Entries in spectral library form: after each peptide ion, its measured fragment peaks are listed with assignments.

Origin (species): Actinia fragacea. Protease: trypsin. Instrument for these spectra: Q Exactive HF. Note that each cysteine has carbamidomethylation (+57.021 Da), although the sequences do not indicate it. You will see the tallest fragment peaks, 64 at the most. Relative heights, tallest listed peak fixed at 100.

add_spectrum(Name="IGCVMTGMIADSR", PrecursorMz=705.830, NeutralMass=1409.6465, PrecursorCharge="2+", peak_list=[(104.053, 4, "imm. M"), (110.071, 2), (120.080, 4), (129.102, 5), (133.042, 35, "imm. C(cam)"), (136.075, 5), (143.117, 4, "a2"), (147.112, 2), (159.090, 2), (169.096, 2), (169.132, 2), (171.112, 6, "b2"), (173.129, 2), (175.118, 7, "y1"), (188.138, 6), (197.128, 2), (204.045, 2), (204.133, 2), (209.874, 5), (209.887, 7), (218.058, 13, "internal GC"), (226.117, 8), (232.110, 18, "internal CV-CO"), (240.133, 21), (260.105, 13, "internal CV"), (262.150, 62, "y2"), (263.139, 4), (289.132, 2), (290.115, 2, "internal MTG"), (303.147, 10, "a3"), (311.206, 11), (317.126, 15, "internal GCV"), (331.142, 55, "b3"), (339.201, 21), (369.156, 4), (377.175, 6, "y3"), (377.216, 4), (381.130, 2), (385.189, 3), (391.140, 2), (402.215, 10, "a4"), (430.209, 8, "b4"), (448.166, 4, "internal GCVM"), (448.212, 13, "y4"), (468.225, 5), (482.218, 3, "y9-H2O(2+)"), (504.269, 2), (561.296, 10, "y5"), (599.811, 2), (641.368, 4), (692.335, 10, "y6"), (749.356, 56, "y7"), (806.288, 2), (833.385, 2, "y8-NH3"), (849.436, 2), (850.404, 74, "y8"), (877.368, 2), (885.511, 10), (963.433, 9, "b9"), (981.444, 100, "y9"), (1080.512, 39, "y10"), (1182.859, 2), (1240.539, 7, "y11"), (1297.563, 17, "y12")])
Probability correct: 0.99

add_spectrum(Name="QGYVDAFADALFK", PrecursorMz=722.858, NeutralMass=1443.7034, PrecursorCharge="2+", peak_list=[(101.071, 16, "a1"), (120.080, 29, "imm. F"), (129.102, 16, "y1-H2O"), (130.086, 10, "y1-NH3"), (136.075, 100, "imm. Y"), (141.065, 8), (147.112, 28, "y1"), (158.092, 12, "a2"), (168.076, 24, "b2-H2O"), (169.060, 12, "b2-NH3"), (181.096, 6), (186.087, 41, "b2"), (215.102, 6, "internal VD"), (235.143, 21), (258.107, 5, "internal ADA"), (276.169, 6, "y2-H2O"), (292.128, 9), (294.180, 45, "y2"), (300.154, 8, "internal DAL"), (304.128, 22), (305.181, 6), (321.155, 6, "a3"), (331.138, 13, "b3-H2O"), (332.122, 38, "b3-NH3"), (334.138, 15, "internal DAF"), (349.149, 65, "b3"), (371.190, 5, "internal ADAL"), (378.164, 7, "internal YVD"), (379.161, 7), (402.211, 6), (403.195, 30), (405.176, 14, "internal DAFA"), (407.263, 18, "y3"), (430.207, 11, "b4-H2O"), (431.190, 19, "b4-NH3"), (476.211, 7), (478.300, 38, "y4"), (490.262, 6), (518.258, 10), (520.201, 7), (545.233, 20, "b5-H2O"), (546.214, 18, "b5-NH3"), (589.296, 9), (591.238, 18), (593.325, 17, "y5"), (616.269, 7, "b6-H2O"), (617.256, 7, "b6-NH3"), (620.286, 9), (664.364, 32, "y6"), (690.303, 5), (704.322, 13), (713.850, 18, "precursor-H2O(2+)"), (714.350, 29, "precursor-H2O(2+) iso1"), (733.365, 6), (811.431, 36, "y7"), (882.467, 41, "y8"), (949.398, 21, "b9-H2O"), (997.494, 69, "y9"), (1020.435, 16, "b10-H2O"), (1022.470, 15), (1096.562, 28, "y10"), (1133.524, 13, "b11-H2O"), (1259.629, 13, "y11"), (1316.641, 9, "y12")])
Probability correct: 0.99

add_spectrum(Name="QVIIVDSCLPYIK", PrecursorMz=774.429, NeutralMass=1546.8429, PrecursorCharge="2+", peak_list=[(101.071, 17, "a1"), (101.646, 11), (102.055, 13), (120.081, 28), (129.102, 18, "y1-H2O"), (136.075, 15, "imm. Y"), (147.113, 15, "y1"), (159.091, 12), (166.984, 12), (173.128, 12), (180.944, 11), (182.128, 19), (183.113, 23), (183.149, 17), (187.107, 43), (200.139, 60, "a2"), (201.123, 18), (202.082, 14), (210.123, 30, "b2-H2O"), (211.110, 35), (213.086, 13), (226.406, 12), (228.133, 55, "b2"), (230.076, 100), (276.101, 14), (286.176, 12), (298.139, 15), (324.192, 17, "b3-NH3"), (341.217, 18, "b3"), (343.159, 10), (348.122, 17), (359.203, 12), (369.211, 13), (376.218, 21), (387.365, 10), (417.200, 10), (437.273, 12, "b4-NH3"), (454.300, 13, "b4"), (472.681, 12), (484.539, 12), (491.244, 22), (520.311, 72, "y4"), (557.328, 22), (604.325, 18, "y10(2+)"), (767.437, 35), (768.443, 54), (790.402, 13), (846.420, 14), (866.454, 15), (880.455, 23, "y7"), (891.450, 23), (915.507, 33), (995.482, 31, "y8"), (1004.540, 18), (1029.518, 13), (1030.532, 31), (1056.554, 23), (1094.545, 40, "y9"), (1162.565, 12), (1188.573, 13), (1206.590, 45), (1207.616, 38), (1320.709, 17, "y11"), (1583.344, 11)])
Probability correct: 0.99

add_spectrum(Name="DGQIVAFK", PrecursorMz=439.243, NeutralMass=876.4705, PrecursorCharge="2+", peak_list=[(101.071, 63, "imm. Q"), (102.055, 10), (110.071, 54), (120.081, 77, "imm. F"), (127.050, 24), (129.065, 14), (129.102, 78, "y1-H2O"), (130.065, 10), (130.086, 38, "y1-NH3"), (136.075, 89), (143.117, 11), (145.061, 35, "a2"), (147.112, 97, "y1"), (155.045, 12, "b2-H2O"), (159.091, 19), (172.071, 33), (173.055, 50, "b2"), (173.128, 16), (175.118, 19), (185.164, 15, "internal IV-CO"), (186.087, 23, "internal GQ"), (190.081, 44), (191.117, 14, "internal AF-CO"), (197.128, 26), (201.123, 11), (213.159, 15, "internal IV"), (219.113, 9, "internal AF"), (227.174, 10), (229.118, 11), (249.123, 15), (255.108, 11), (258.144, 10), (276.155, 9), (276.171, 10, "y2-H2O"), (283.102, 37, "b3-H2O"), (284.196, 18, "internal IVA"), (294.180, 91, "y2"), (301.113, 62, "b3"), (324.192, 12), (326.170, 17), (344.211, 29), (351.165, 16), (357.704, 14), (365.217, 78, "y3"), (369.175, 11), (373.207, 13), (375.233, 16), (451.228, 9), (464.285, 100, "y4"), (479.202, 14), (531.285, 11), (561.332, 18), (577.367, 72, "y5"), (592.287, 15), (603.342, 14), (617.346, 10), (644.366, 11), (688.400, 30, "y6-NH3"), (693.331, 18), (701.484, 9), (705.423, 15, "y6"), (714.397, 14), (772.431, 10), (785.120, 9)])
Probability correct: 0.99

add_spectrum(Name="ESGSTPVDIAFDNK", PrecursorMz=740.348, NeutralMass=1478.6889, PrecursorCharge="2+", peak_list=[(100.645, 7), (110.071, 20), (117.065, 7), (120.080, 19, "imm. F"), (129.102, 22, "y1-H2O"), (136.075, 8), (137.745, 6), (140.922, 7), (147.112, 14, "y1"), (149.140, 6), (153.065, 15), (169.133, 23), (171.075, 32), (175.118, 12), (181.060, 10), (189.086, 7, "a2"), (199.070, 24, "b2-H2O"), (206.688, 7), (210.775, 32), (210.787, 7), (210.806, 9), (217.082, 7, "b2"), (226.118, 8), (228.097, 13), (229.117, 6, "internal DI"), (238.577, 7), (244.092, 9), (256.092, 10, "b3-H2O"), (261.154, 29, "y2"), (277.125, 8), (312.153, 20, "internal PVD"), (315.128, 18), (325.112, 20), (353.109, 8), (376.180, 14, "y3"), (408.149, 13), (408.305, 7), (425.235, 10, "internal PVDI"), (426.159, 20), (444.170, 10, "b5-H2O"), (481.239, 8), (496.272, 10, "internal PVDIA"), (509.761, 24, "y9(2+)"), (523.248, 14, "y4"), (558.220, 9), (594.282, 38, "y5"), (602.286, 7), (666.295, 9), (678.166, 7), (707.370, 15, "y6"), (822.395, 38, "y7"), (865.125, 8), (921.463, 12, "y8"), (1018.516, 100, "y9"), (1119.556, 12, "y10"), (1526.638, 9)])
Probability correct: 0.90

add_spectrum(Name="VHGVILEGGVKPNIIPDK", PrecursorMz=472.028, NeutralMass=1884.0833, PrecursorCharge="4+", peak_list=[(102.055, 29, "imm. E"), (104.412, 7), (105.944, 7), (109.593, 9), (110.071, 23, "imm. H"), (120.080, 34), (129.102, 100, "y1-H2O"), (130.065, 35), (130.086, 23, "y1-NH3"), (133.043, 8), (136.075, 25), (143.117, 17), (147.112, 44, "y1"), (157.262, 7), (159.091, 12), (169.803, 8), (171.112, 17), (173.128, 10), (185.164, 9), (187.106, 11), (195.086, 8), (197.128, 8), (197.223, 7), (199.071, 7), (201.122, 9), (210.784, 27), (213.086, 13), (215.138, 8), (221.986, 7), (225.123, 14), (227.101, 7), (228.133, 9), (237.134, 16, "b2"), (242.149, 30), (243.134, 7), (250.597, 7), (262.138, 13, "y2"), (294.155, 20, "b3"), (325.185, 12, "internal PNI"), (341.180, 10, "y3-H2O"), (341.217, 10, "internal NII"), (359.190, 60, "y3"), (393.223, 28, "b4"), (402.248, 7), (455.257, 10), (463.683, 8), (506.307, 45, "b5"), (569.331, 14, "y11(2+)"), (608.298, 8), (619.387, 11, "b6"), (634.354, 9), (772.453, 9), (796.447, 18, "y7")])
Probability correct: 0.99